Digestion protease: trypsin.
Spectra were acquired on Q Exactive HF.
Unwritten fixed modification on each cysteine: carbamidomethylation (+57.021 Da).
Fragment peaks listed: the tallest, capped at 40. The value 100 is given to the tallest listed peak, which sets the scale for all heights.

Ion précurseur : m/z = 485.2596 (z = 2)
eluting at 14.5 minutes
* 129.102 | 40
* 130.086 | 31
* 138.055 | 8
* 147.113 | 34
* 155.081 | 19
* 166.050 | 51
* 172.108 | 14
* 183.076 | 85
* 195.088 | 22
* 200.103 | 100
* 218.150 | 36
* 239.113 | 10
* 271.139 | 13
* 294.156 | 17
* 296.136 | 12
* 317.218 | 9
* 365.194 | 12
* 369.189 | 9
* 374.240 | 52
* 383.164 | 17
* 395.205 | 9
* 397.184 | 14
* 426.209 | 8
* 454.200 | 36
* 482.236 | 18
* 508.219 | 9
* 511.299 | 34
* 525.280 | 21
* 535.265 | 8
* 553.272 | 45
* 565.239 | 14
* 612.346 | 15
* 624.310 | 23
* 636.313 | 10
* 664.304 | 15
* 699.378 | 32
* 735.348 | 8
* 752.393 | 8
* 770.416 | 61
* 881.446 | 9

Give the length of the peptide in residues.
10 residues.

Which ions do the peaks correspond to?
| m/z | ion |
|---|---|
| 129.102 | y1-H2O |
| 130.086 | y1-NH3 |
| 147.113 | y1 |
| 172.108 | a2 |
| 183.076 | b2-NH3 |
| 195.088 | int HG |
| 200.103 | b2 |
| 218.150 | y2 |
| 239.113 | int TH |
| 271.139 | b3 |
| 294.156 | int HGV |
| 296.136 | int THG |
| 317.218 | y3 |
| 365.194 | int HGVA |
| 374.240 | y4 |
| 395.205 | int THGV |
| 397.184 | int ASTH |
| 511.299 | y5 |
| 612.346 | y6 |
| 699.378 | y7 |
| 735.348 | b8-NH3 |
| 770.416 | y8 |
| 881.446 | y9-NH3 |

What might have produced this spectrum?
AQASTHGVAK (0.99)

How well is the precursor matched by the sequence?
That is an error of +0.7 ppm, since the calculated m/z is 485.2592.

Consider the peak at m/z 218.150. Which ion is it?
The peak at m/z 218.150 is the ion y2, which here means the last 2 residues (AK), charge 1+.

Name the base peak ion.
The ion at m/z 200.103 is b2, corresponding to the first 2 residues (AQ), charge 1+.